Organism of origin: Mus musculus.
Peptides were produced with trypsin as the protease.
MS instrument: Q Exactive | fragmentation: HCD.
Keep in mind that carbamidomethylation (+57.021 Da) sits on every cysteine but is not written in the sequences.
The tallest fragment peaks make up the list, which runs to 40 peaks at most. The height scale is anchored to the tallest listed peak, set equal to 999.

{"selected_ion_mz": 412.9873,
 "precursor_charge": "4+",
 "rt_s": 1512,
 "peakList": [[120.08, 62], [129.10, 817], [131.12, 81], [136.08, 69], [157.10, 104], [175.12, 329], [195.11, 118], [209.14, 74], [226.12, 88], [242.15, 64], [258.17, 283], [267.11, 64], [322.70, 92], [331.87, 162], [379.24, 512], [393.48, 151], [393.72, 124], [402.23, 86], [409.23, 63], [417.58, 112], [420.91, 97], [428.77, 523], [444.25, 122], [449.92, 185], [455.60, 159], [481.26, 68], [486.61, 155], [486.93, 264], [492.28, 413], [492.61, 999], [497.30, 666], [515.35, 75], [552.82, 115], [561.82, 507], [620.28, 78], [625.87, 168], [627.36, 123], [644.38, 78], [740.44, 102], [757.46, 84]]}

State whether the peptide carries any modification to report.
Yes, modified as follows: carbamylation on the N-terminus.

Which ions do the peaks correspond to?
175.12	y_1 +R
515.35	y_4 +ALR
258.17	y_4++
644.38	y_5 +E
322.70	y_5++
757.46	y_6 +I
379.24	y_6++
428.77	y_7++ +V
497.30	y_8++ +H
331.87	y_8+++
561.82	y_9++ +E
625.87	y_10++ +K
417.58	y_10+++
455.60	y_11+++ +N
157.10	b_1 +(+43.01)-L
492.28	b_12+++
627.36	y_5-NH3
740.44	y_6-NH3
552.82	y_9-H2O++
129.10	a_1
267.11	internal EH

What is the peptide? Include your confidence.
* (+43.01)-LQNKEHVIEALRR (0.85)